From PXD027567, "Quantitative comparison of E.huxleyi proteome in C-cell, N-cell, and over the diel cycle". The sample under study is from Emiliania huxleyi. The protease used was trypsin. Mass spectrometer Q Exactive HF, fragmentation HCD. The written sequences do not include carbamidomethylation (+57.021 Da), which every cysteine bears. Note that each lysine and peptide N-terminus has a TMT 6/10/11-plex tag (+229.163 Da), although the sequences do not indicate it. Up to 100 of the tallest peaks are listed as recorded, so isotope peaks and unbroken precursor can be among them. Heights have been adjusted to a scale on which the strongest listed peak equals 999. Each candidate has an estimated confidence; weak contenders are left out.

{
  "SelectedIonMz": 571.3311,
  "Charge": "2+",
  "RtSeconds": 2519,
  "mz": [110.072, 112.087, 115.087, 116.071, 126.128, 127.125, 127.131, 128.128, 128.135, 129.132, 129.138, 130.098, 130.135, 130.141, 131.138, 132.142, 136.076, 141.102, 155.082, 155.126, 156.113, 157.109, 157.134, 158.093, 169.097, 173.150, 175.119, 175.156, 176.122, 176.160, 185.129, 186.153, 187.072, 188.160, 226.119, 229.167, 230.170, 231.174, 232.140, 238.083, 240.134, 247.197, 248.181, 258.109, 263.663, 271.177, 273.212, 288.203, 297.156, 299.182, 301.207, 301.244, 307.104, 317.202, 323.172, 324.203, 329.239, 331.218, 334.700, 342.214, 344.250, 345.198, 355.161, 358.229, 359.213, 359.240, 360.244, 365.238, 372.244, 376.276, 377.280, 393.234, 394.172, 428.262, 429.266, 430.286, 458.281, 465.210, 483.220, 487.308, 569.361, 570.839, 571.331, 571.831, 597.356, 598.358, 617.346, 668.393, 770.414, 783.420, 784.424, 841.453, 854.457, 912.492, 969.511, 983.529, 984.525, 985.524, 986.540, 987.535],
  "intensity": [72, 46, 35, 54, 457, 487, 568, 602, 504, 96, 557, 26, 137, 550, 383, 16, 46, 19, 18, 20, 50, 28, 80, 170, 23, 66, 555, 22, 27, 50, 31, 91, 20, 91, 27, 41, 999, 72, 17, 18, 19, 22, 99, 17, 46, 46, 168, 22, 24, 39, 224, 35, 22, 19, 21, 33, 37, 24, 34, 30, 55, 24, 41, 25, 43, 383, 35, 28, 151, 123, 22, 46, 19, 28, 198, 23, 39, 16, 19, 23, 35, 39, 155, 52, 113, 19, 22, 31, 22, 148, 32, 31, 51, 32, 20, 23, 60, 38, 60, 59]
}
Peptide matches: {"AAGPAADALR": "99%"}
Monoisotopic mass: 1140.6454 Da
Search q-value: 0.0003
Neutral mass: 1140.648 Da
Stretches of unproven order: P4-A5
Explained peaks: immonium R-NH3 = 112.087 | reporter = 126.128 | reporter = 127.125 | reporter = 127.131 | reporter = 128.128 | reporter = 128.135 | reporter = 129.132 | reporter = 129.138 | reporter = 130.135 | reporter = 130.141 | reporter = 131.138 | reporter+i = 132.142 | int. PA-CO = 141.102 | int. GP = 155.082 | y1-H2O = 157.109 | int. AL-CO = 157.134 | y1-NH3 = 158.093 | int. PA = 169.097 | y1 = 175.119 | y1+i = 176.122 | int. AL = 185.129 | int. AD = 187.072 | int. AGP = 226.119 | whole tag = 230.170 | whole tag+i = 231.174 | int. PAA = 240.134 | int. AAD = 258.109 | y2-NH3 = 271.177 | a1 = 273.212 | y2 = 288.203 | int. AGPA = 297.156 | b1 = 301.207 | y3-NH3 = 342.214 | a2 = 344.250 | int. PAAD = 355.161 | y3 = 359.240 | y3+i = 360.244 | b2 = 372.244 | b3 = 429.266 | a5 = 569.361 | parent²⁺ = 571.331 | parent²⁺+i = 571.831 | b5 = 597.356 | b5+i = 598.358 | b6 = 668.393 | y8 = 770.414 | b7 = 783.420 | b7+i = 784.424 | y9 = 841.453 | b8 = 854.457